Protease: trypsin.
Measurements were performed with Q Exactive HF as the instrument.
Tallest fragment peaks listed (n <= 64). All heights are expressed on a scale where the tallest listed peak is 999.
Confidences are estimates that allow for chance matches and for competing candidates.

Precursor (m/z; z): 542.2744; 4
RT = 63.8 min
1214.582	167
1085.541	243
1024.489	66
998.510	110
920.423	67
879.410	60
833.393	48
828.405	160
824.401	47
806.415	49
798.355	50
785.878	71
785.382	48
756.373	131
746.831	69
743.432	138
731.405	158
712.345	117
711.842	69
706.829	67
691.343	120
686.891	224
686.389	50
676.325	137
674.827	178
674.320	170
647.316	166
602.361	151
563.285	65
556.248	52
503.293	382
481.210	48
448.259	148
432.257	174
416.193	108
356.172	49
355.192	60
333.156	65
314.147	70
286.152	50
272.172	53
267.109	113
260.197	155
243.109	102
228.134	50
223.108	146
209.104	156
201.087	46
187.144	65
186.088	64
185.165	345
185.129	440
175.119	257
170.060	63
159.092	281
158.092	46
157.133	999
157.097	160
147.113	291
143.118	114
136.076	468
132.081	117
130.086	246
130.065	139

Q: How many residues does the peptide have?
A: 21 amino acid residues.

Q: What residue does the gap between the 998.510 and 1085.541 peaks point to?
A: The gap is 87.031, which matches serine (S), residue mass 87.032.

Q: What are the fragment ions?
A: y1 = 147.113, y2 = 260.197, y4 = 448.259, y5 = 563.285, y6 = 691.343, y7 = 828.405, y9 = 998.510, y10 = 1085.541, y11 = 1214.582, y12++ = 676.325, y13++ = 711.842, y14++ = 785.382, b2 = 185.129, y1-NH3 = 130.086, y6-NH3 = 674.320, a2 = 157.133, int. VGA = 228.134, int. GAN = 243.109, int. GANA = 314.147, int. NAF = 333.156, int. FAH = 356.172, y13++ isotope = 712.345, y14++ isotope = 785.878

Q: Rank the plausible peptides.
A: ALVGANAFAHESGIHQDGMLK
Certainty: very strong

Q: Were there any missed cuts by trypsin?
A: No missed cleavages.

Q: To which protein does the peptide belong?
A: 2-isopropylmalate synthase (KK1_008131, A0A151U7Z0), residues 274 to 294.

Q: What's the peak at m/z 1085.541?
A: It is y10 at m/z 1085.541: the last 10 residues (SGIHQDGMLK), charge 1+.